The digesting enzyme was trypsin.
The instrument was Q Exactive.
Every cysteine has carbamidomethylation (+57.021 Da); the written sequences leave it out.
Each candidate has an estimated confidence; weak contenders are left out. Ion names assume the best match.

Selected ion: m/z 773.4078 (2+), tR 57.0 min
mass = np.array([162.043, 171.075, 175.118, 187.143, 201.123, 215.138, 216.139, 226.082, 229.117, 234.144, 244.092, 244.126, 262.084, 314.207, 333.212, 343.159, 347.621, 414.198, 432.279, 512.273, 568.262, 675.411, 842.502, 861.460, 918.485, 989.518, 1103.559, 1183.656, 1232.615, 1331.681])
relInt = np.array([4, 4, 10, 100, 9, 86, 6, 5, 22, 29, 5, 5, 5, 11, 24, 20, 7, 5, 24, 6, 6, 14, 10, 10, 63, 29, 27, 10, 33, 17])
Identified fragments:
y2 +SK	234.144
y3 +V	333.212
y4 +V	432.279
y7 +GSV	675.411
y9 +GE	861.460
y10 +G	918.485
y11 +A	989.518
y12 +N	1103.559
y13 +E	1232.615
y14 +V	1331.681
b2 +TI	215.138
b3 +V	314.207
y2-H2O	216.139
a2	187.143
int. VE-CO	201.123
int. EN-H2O	226.082
int. VE	229.117
int. EN	244.092
int. GSV	244.126
int. VEN	343.159
int. VENA	414.198
Proposed sequence: TIVENAGGEGSVVVSK (confidence 99%)
Modifications: none | Elemental formula: C65H112N18O25 | Calculated mass: 1544.8046 Da | Mass error: -2.3 ppm | Matched intensity: 90% | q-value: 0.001 | Neutral mass: 1544.801 Da | Residues the ladder does not order: T1-I2, G8-E9, G10-V12, S15-K16